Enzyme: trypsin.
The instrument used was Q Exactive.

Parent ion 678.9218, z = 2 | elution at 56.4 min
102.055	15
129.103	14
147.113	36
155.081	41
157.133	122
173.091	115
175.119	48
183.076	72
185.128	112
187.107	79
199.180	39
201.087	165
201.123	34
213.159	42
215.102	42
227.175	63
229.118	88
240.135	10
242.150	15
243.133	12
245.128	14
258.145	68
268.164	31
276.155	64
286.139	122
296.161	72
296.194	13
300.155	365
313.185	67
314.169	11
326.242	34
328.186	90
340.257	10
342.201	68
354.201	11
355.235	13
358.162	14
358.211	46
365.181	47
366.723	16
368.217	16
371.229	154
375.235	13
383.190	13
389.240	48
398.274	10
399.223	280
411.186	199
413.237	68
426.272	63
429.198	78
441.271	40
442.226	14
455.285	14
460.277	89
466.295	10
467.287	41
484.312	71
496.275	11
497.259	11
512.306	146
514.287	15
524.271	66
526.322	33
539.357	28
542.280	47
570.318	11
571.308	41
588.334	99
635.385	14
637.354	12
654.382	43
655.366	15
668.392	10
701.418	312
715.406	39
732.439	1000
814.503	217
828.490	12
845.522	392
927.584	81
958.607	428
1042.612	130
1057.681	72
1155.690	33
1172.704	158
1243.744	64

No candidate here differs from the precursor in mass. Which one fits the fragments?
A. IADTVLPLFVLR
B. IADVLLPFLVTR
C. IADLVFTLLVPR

Best fit: B

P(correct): 0.90
Matched peaks: 732.44 (y(6)) | 958.61 (y(8)) | 845.52 (y(7)) | 300.16 (b(3)) | 399.22 (b(4)) | 1172.70 (y(10)) | 371.23 (a(4)) | 512.31 (b(5)) | 157.13 (a(2)) | 286.14 (internal ADV) | 185.13 (b(2)) | 328.19 (internal DVL) | 187.11 (internal DV-CO) | 1057.68 (y(9)) | 484.31 (a(5)) | 1243.74 (y(11)) | 227.18 (internal LL) | 175.12 (y(1)) | 358.21 (y(3)-NH3) | 213.16 (internal VL) | 215.10 (internal DV) | 441.27 (internal DVLL) | 199.18 (internal LL-CO) | 715.41 (y(6)-NH3) | 201.12 (internal VT) | 326.24 (internal VLL) | 366.72 (y(6)²⁺) | 635.39 (y(5)) | 245.13 (internal PF) | 375.24 (y(3)) | 828.49 (y(7)-NH3)
Likely also present: EALDLILQAIEK [z=2] - 147.11 (y(1)) | 201.09 (b(2)) | 276.16 (y(2)) | 314.17 (b(3)) | 389.24 (y(3)) | 429.20 (b(4)) | 460.28 (y(4)) | 542.28 (b(5)) | 588.33 (y(5)) | 655.37 (b(6)) | 701.42 (y(6)) | 814.50 (y(7)) | 927.58 (y(8)) | 1042.61 (y(9)) | 1155.69 (y(10))